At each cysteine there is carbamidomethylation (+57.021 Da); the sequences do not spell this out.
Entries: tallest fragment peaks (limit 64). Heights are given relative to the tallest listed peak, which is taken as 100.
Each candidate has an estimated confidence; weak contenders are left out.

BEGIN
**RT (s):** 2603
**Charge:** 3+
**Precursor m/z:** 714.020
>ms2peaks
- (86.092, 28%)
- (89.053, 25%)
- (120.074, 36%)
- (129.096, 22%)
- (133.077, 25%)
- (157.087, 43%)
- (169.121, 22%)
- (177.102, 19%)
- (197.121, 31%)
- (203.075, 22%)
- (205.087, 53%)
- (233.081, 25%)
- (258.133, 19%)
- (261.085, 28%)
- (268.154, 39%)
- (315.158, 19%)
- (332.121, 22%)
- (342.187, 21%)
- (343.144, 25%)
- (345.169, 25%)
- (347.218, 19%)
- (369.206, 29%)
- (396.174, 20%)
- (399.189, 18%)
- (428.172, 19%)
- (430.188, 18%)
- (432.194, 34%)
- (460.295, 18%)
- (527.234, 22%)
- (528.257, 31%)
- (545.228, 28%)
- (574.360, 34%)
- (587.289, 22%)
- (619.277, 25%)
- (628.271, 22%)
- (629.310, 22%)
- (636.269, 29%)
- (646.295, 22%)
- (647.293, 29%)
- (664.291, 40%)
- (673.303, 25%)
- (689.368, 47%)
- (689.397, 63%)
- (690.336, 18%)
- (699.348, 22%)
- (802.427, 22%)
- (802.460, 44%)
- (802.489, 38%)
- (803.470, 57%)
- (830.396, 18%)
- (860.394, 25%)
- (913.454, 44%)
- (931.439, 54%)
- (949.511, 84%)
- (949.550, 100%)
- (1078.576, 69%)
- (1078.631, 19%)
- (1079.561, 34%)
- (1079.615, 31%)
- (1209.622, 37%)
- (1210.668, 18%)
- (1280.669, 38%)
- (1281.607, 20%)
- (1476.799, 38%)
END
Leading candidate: TMSSGVTPVAMEFLDNLSIK
Match confidence: 0.90
PTMs: none | Molecular formula: C93H154N22O31S2 | Calculated mass: 2139.0592 Da | Matched intensity: 26% | Backbone bonds with an ion: 7 of 19 | Precursor neutral mass: 2139.038 Da | Residues whose order the peaks leave open: T1-T7, P8-V9, L14-D15, N16-K20
Peak annotations:
| m/z | ion |
|---|---|
| 574.360 | y5 |
| 802.460 | y7 |
| 949.550 | y8 |
| 1078.576 | y9 |
| 1209.622 | y10 |
| 1280.669 | y11 |
| 1476.799 | y13 |
| 664.291 | b7 |
| 931.439 | b10 |
| 646.295 | b7-H2O |
| 913.454 | b10-H2O |

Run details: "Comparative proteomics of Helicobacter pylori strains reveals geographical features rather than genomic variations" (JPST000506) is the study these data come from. Sample details: organism: Helicobacter pylori. The protease used was trypsin.